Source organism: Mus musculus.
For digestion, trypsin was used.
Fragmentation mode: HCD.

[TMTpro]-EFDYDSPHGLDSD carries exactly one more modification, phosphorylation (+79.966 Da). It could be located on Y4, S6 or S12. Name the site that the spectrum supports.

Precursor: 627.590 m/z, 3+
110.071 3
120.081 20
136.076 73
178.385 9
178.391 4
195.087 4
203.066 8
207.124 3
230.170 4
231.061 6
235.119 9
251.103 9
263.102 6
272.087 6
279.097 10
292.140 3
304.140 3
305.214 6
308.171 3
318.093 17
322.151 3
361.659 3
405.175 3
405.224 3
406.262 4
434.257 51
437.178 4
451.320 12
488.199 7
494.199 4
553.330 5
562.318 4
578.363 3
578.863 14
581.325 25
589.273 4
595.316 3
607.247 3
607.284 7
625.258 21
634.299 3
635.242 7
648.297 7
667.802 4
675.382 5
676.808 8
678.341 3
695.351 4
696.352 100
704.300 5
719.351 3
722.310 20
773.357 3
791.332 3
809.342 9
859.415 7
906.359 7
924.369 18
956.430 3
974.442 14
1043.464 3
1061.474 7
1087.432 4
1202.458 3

S12 is the modified position, so the peptide reads [TMTpro]-EFDYDSPHGLDS[Phospho]D. Ion(s) b8++ at 648.297, b9++ at 676.808 and b6+ at 1061.474: match for S12, no match for S6. It is S12, and not Y4, that fits b9++ at 676.808, b4+ at 859.415 and b5+ at 974.442.

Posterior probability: 0.99
Annotated peaks:
110.071	Imm-H
120.081	Imm-F
136.076	Imm-Y
195.087	internal HG
203.066	y2-H3PO4+
207.124	internal PH-CO
235.119	internal PH
251.103	internal DY-CO
263.102	internal FD
279.097	internal DY
292.140	internal PHG
304.140	internal SPH-H2O
305.214	tag ion
308.171	internal HGL
318.093	y3-H3PO4+
322.151	internal SPH
361.659	y7-H3PO4++
405.175	y8-H3PO4++
405.224	internal PHGL
406.262	a1+
434.257	b1+
437.178	internal DSPH
488.199	y5-H3PO4+
553.330	a2+
581.325	b2+
625.258	y6-H3PO4+
648.297	b8++
667.802	b9-H2O++
676.808	b9++
678.341	b3-H2O+
696.352	b3+
722.310	y7-H3PO4+
809.342	y8-H3PO4+
859.415	b4+
924.369	y9-H3PO4+
956.430	b5-H2O+
974.442	b5+
1043.464	b6-H2O+
1061.474	b6+
1087.432	y10-H3PO4+
1202.458	y11-H3PO4+